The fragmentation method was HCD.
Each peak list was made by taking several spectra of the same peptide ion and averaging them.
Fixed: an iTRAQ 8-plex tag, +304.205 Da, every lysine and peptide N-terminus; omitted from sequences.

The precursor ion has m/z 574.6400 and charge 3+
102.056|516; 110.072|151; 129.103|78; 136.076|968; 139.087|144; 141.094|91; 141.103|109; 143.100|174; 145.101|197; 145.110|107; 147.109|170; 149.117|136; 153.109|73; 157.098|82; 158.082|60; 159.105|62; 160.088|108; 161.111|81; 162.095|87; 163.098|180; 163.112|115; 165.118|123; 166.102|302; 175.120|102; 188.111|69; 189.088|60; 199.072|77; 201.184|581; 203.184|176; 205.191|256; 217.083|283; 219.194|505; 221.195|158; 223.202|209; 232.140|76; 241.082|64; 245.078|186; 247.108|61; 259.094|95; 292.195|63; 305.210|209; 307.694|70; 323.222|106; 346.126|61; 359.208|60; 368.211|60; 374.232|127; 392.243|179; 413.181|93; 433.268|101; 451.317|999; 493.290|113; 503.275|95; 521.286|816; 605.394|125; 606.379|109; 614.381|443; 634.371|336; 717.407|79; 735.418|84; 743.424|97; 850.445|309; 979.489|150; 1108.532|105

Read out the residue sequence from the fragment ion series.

The precursor appears at m/z 574.6400 with charge 3+; its neutral mass is 1720.898 Da.

The y series is read from the C-terminus and starts from water plus a proton (19.018):
y1 451.317: +432.299 = K(+304.21)
y2 614.381: +163.064 = Y
y3 743.424: +129.043 = E
Going from the last y ion to the whole peptide (MH+): 978.48 = a gap of unknown composition

b series, N-terminal residue first, counted from a proton (1.007):
b1 392.243: +391.236 = S with the terminal +304.21
b2 521.286: +129.043 = E
b3 634.371: +113.085 = L/I
b4 735.418: +101.047 = T
b5 850.445: +115.027 = D
b6 979.489: +129.044 = E
b7 1108.532: +129.043 = E
What remains between the final b ion and the whole peptide (MH+, less water)? 595.36 = a gap consistent with K(+304.21) + Y

SEITDEEYK is the matched peptide, and its calculated mass is 1720.898 Da. The masses do not tell L from I, so that choice is not read from the ladders.

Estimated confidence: 99%
Matched peaks: immonium E (102.056), immonium Y (136.076), TD-CO internal (189.088), TD-H2O internal (199.072), TD internal (217.083), EE-H2O internal (241.082), DE internal (245.078), EE internal (259.094), whole tag (305.210), y2^2 (307.694), TDE internal (346.126), b1 (392.243), y1 (451.317), a2 (493.290), b2-H2O (503.275), b2 (521.286), a3 (606.379), y2 (614.381), b3 (634.371), b4-H2O (717.407), b4 (735.418), y3 (743.424), b5 (850.445), b6 (979.489), b7 (1108.532)